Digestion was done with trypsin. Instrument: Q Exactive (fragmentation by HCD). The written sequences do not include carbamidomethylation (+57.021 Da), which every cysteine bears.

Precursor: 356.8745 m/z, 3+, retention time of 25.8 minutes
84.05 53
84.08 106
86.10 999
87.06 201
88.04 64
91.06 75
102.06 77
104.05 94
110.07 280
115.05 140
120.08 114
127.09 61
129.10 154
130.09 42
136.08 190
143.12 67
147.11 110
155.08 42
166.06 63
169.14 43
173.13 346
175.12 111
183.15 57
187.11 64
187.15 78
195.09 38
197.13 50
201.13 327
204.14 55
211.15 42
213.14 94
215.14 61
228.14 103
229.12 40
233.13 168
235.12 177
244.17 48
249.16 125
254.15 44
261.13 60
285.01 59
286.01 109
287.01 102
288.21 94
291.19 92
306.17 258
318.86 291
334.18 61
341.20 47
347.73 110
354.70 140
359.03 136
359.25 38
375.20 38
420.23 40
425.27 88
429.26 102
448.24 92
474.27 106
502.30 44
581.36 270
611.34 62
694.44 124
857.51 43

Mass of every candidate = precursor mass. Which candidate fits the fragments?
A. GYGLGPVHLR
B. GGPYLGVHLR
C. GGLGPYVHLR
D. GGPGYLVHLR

B - GGPYLGVHLR. Per candidate, the matched b and y ions number 4 for A, 11 for B, 6 for C and 7 for D.

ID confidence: 99%
Peak assignments:
- 86.10: Imm-L/I
- 318.86: y8+++
- 110.07: Imm-H
- 581.36: y5+
- 87.06: a2+
- 136.08: Imm-Y
- 115.05: b2+
- 694.44: y6+
- 175.12: y1+
- 347.73: y6++
- 429.26: y7++
- 288.21: y2+
- 213.14: y3++
- 291.19: y5++
- 425.27: y3+
- 254.15: y4-NH3++
- 857.51: y7+